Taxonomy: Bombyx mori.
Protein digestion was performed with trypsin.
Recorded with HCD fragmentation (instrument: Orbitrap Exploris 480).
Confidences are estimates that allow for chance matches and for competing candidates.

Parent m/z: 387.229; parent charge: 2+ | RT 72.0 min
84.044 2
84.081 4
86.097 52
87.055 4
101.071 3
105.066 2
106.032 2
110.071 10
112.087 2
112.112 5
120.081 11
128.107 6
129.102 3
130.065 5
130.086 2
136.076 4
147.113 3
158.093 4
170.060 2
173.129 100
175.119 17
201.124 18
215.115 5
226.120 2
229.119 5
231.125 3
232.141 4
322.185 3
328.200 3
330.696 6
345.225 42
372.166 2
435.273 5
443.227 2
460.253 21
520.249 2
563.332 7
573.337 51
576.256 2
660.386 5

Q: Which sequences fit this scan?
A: SILDIGR (fairly high, 95%)

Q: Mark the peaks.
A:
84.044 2 ?
84.081 4 ?
86.097 52 imm(L/I)
87.055 4 ?
101.071 3 ?
105.066 2 ?
106.032 2 ?
110.071 10 ?
112.087 2 imm(R-NH3)
112.112 5 ?
120.081 11 ?
128.107 6 ?
129.102 3 ?
130.065 5 ?
130.086 2 ?
136.076 4 ?
147.113 3 ?
158.093 4 y1-NH3+
170.060 2 ?
173.129 100 a2+
175.119 17 y1+
201.124 18 b2+
215.115 5 y2-NH3+
226.120 2 ?
229.119 5 internal LD
231.125 3 ?
232.141 4 y2+
322.185 3 ?
328.200 3 y3-NH3+
330.696 6 ?
345.225 42 y3+
372.166 2 ?
435.273 5 ?
443.227 2 y4-NH3+
460.253 21 y4+
520.249 2 ?
563.332 7 ?
573.337 51 y5+
576.256 2 ?
660.386 5 ?

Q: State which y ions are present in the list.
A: y1, y2, y3, y4 and y5.